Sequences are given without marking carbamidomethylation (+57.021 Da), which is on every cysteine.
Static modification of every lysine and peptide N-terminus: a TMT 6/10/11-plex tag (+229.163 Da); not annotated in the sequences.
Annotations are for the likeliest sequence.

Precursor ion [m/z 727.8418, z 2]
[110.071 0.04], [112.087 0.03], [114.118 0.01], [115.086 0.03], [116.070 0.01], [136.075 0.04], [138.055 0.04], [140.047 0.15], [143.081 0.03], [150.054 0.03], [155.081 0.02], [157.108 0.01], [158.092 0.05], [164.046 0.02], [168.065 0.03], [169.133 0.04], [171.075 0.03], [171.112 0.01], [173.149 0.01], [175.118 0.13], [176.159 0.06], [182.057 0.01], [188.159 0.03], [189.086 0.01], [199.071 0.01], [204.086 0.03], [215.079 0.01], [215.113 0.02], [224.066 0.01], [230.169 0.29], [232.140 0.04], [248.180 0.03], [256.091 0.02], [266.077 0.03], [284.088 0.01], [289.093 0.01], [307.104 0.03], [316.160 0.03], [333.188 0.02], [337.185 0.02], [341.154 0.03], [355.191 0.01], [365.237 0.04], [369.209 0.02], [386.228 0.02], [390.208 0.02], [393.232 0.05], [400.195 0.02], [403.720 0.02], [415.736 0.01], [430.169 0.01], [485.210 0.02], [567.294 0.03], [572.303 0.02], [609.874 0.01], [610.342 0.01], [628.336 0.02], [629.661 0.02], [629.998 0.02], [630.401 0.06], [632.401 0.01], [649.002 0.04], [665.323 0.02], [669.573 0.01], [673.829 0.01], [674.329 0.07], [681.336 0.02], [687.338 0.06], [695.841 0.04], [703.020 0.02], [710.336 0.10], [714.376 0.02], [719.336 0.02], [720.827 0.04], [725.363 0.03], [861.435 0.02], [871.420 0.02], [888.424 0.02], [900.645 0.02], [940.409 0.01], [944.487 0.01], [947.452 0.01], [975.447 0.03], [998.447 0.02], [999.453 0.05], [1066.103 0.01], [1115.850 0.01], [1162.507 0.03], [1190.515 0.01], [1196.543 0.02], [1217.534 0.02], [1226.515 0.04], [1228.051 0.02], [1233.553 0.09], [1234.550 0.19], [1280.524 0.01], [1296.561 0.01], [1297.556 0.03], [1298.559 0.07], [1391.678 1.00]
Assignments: y1 +R (175.118), y2 +G (232.140), y3 +T (333.188), b1 +Y (393.232), b3 +SS (567.294), b5 +AS (725.363), b6 +Y (888.424), b7 +S (975.447), y1-18 (157.108), y1-17 (158.092), y2-17 (215.113), y3-17 (316.160), y10-64 (998.447), a1 (365.237), precursor-64^2+ (695.841), imm. R-17 (112.087), imm. Y (136.075), whole tag (230.169)
Interpretation: YSSASYSM(ox)TGR (confidence 90%)
Modified residues: oxidation on M8; Precursor mass error: -1.4 ppm; Matched intensity: 21%; Bonds covered: 8 of 10; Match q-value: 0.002; Protein match: Uncharacterized protein (NEMVEDRAFT_v1g243823, A7S9T2); Neutral mass: 1453.669 Da; Order taken from the database: A4-S5

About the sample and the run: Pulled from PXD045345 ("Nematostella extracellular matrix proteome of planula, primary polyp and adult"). Sample source (organism): Nematostella vectensis. Conditions of this sample: material: decellularized mesoglea (extracellular matrix). Proteolytic enzyme: trypsin. Instrument of acquisition: Q Exactive.